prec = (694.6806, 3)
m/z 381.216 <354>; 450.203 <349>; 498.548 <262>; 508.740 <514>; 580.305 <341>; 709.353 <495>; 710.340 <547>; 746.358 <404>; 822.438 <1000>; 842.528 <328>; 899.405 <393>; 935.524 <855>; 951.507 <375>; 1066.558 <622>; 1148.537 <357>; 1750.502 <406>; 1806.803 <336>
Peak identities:
381.216 y3
580.305 y5
709.353 y6
822.438 y7
935.524 y8
1066.558 y9
899.405 b9-H2O
Proposed peptides:
1. QMAAEDLSAVMLLEQASFK (fairly confident, 90%)
Modified residues: none; Calculated monoisotopic mass: 2081.0173 Da; Error: +1.3 ppm; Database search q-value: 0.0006; Species: Myxococcus xanthus; Measured neutral mass: 2081.020 Da; Residues whose order the peaks leave open: Q1-V10, Q15-A16, S17-K19

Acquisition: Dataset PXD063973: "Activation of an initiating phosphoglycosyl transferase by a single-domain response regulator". The sample material stems from Myxococcus xanthus DK 1622. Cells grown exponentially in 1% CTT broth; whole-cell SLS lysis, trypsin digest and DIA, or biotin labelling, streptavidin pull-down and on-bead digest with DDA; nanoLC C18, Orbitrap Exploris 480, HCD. Sample details: strain: DK1622 background; material: cells. Proteolysis was carried out with trypsin. Data were collected with HCD fragmentation on Orbitrap Exploris 480.